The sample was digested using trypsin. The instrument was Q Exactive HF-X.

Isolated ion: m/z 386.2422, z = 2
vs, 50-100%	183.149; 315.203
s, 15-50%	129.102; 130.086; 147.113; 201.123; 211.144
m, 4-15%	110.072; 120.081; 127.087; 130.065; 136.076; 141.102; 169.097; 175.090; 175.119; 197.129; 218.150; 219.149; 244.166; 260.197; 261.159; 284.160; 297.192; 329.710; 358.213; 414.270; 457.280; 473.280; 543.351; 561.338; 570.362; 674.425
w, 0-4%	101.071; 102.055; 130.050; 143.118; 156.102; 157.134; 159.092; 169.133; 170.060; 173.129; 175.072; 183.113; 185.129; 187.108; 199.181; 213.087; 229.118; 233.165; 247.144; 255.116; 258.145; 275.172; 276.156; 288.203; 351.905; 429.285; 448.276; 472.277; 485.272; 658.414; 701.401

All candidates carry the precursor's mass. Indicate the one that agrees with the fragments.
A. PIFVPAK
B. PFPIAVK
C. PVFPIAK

Answer A: PIFVPAK. In terms of matched b and y ions, the counts are 9 for A, 2 for B and 4 for C.

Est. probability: 0.99
Peak identities: 147.113 = y1 +K, 218.150 = y2 +A, 315.203 = y3 +P, 414.270 = y4 +V, 561.338 = y5 +F, 674.425 = y6 +I, 211.144 = b2 +PI, 358.213 = b3 +F, 457.280 = b4 +V, 129.102 = y1-H2O, 130.086 = y1-NH3, 201.123 = y2-NH3, 297.192 = y3-H2O, 183.149 = a2, 429.285 = a4, 141.102 = int(PA-CO), 169.097 = int(PA), 169.133 = int(VP-CO), 197.129 = int(VP), 219.149 = int(FV-CO), 233.165 = int(IF-CO), 247.144 = int(FV), 261.159 = int(IF), 120.081 = imm F